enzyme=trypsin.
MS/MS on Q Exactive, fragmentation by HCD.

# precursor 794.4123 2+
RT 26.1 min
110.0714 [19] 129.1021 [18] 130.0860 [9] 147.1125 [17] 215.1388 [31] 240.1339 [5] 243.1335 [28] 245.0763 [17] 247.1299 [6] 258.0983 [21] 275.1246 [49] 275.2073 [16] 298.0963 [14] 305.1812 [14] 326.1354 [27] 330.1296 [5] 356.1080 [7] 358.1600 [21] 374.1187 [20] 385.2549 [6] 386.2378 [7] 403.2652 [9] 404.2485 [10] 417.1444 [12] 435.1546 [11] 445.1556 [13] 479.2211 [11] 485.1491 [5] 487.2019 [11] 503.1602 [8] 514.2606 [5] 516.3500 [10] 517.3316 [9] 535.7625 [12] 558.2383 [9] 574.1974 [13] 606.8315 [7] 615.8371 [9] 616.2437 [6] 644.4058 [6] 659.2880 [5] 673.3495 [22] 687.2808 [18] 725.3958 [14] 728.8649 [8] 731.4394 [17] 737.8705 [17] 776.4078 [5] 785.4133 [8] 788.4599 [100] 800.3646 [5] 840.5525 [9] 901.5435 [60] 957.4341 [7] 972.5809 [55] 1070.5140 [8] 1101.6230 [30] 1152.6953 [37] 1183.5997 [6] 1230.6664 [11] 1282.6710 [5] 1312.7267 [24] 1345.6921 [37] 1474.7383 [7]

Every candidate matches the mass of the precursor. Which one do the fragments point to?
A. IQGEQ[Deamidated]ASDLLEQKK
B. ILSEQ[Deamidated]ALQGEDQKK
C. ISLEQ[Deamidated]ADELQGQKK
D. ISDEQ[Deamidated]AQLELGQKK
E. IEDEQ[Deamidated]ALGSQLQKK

Choice E (IEDEQ[Deamidated]ALGSQLQKK). Matching b and y ions: 5 for A, 5 for B, 5 for C, 5 for D and 22 for E.

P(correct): 0.99
Assigned peaks:
- y1-H2O, 129.1021
- y1-NH3, 130.0860
- y1, 147.1125
- a2, 215.1388
- b2, 243.1335
- int ED, 245.0763
- y2, 275.2073
- int EQ[Deamidated]A, 330.1296
- int EDE-H2O, 356.1080
- b3, 358.1600
- int EDE, 374.1187
- y3-H2O, 385.2549
- y3-NH3, 386.2378
- y3, 403.2652
- int DEQ[Deamidated]A, 445.1556
- b4, 487.2019
- int EDEQ[Deamidated], 503.1602
- y4, 516.3500
- y11-H2O 2+, 606.8315
- y11 2+, 615.8371
- b5, 616.2437
- y5, 644.4058
- a6, 659.2880
- y12 2+, 673.3495
- b6, 687.2808
- y13-H2O 2+, 728.8649
- y6, 731.4394
- y13 2+, 737.8705
- prec-H2O 2+, 785.4133
- y7, 788.4599
- b7, 800.3646
- y8, 901.5435
- y9, 972.5809
- y10, 1101.6230
- y11, 1230.6664
- y12, 1345.6921
- y13, 1474.7383